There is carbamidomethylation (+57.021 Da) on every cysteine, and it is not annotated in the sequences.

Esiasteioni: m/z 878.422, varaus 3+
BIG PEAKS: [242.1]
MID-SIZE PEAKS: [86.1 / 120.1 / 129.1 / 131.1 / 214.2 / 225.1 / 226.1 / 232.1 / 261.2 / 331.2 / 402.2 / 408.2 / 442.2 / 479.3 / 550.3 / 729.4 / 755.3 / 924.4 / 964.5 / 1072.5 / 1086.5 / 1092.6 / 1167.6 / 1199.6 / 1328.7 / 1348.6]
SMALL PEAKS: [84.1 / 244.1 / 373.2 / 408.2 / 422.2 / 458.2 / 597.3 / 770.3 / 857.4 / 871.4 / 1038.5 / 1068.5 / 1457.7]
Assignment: EENKGM[Oxidation]PSGGGSDEGLASAAARGLVEK - 60%; none of these - 40%
Measured neutral mass: 2632.244 Da
Annotation: immonium L/I at 86.1, y1-H2O at 129.1, b4-H2O^2+ or b2-NH3 at 242.1, b3 at 373.2, b7^2+ at 402.2, y8^2+ at 422.2, y14^3+ or y9^2+ at 458.2, b8-H2O at 871.4, y22^2+ at 1038.5, y11 at 1072.5, y12-H2O at 1167.6

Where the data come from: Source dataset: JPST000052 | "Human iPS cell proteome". The sample derives from Homo sapiens. Conditions of this sample: strain: 201B7 (induced pluripotent stem cell line); material: cells. Peptides were produced with trypsin as the protease. Mass spectrometer used: TripleTOF 5600. MS2 resolution: low (0.5 m/z tolerance).